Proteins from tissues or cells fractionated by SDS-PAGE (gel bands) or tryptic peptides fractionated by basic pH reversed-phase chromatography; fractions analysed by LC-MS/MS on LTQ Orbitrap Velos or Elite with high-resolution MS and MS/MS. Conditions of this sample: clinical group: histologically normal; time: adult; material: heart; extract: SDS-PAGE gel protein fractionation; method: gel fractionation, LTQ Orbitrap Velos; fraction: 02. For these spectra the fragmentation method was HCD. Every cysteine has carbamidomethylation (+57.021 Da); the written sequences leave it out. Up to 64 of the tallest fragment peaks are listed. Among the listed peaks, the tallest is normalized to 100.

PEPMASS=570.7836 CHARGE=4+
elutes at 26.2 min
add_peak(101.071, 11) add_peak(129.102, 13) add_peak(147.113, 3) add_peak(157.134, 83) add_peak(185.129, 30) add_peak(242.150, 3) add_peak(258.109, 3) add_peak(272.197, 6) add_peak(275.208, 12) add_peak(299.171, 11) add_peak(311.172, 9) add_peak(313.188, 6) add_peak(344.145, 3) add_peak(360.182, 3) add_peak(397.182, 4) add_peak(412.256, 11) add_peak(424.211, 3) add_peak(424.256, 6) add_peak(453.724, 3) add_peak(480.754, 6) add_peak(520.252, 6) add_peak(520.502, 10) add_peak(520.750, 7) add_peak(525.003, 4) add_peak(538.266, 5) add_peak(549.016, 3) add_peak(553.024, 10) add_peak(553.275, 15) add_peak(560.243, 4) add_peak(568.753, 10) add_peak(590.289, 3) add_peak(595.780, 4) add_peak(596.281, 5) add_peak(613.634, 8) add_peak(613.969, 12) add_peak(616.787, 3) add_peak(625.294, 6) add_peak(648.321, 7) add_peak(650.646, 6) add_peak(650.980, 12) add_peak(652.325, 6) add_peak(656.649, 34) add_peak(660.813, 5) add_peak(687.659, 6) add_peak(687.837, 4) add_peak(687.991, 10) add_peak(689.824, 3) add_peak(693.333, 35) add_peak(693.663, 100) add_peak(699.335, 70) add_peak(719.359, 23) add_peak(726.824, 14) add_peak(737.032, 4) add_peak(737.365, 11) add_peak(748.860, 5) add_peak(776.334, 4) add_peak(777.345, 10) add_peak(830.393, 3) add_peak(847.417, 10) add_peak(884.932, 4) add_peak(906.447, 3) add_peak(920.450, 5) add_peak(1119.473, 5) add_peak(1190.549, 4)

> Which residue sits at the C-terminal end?
V = valine.

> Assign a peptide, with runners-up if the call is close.
#1 ALQEAHQQALDDLQ(deam)VEEDKV - confident

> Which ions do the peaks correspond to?
  101.071 imm. Q
  157.134 a2+
  185.129 b2+
  313.188 b3+
  344.145 internal LDD
  424.211 y7++
  453.724 b8++
  480.754 y8++
  538.266 y9++
  553.024 y19++++
  553.275 y19++++ isotope
  595.780 y10++
  596.281 y10++ isotope
  613.634 y16+++
  613.969 y16+++ isotope
  652.325 y11++
  656.649 y17+++
  660.813 b12++
  687.837 y12++
  699.335 y18+++
  737.032 y19+++
  737.365 y19+++ isotope
  830.393 y7-NH3+
  847.417 y7+
  906.447 b8+
  1190.549 y10+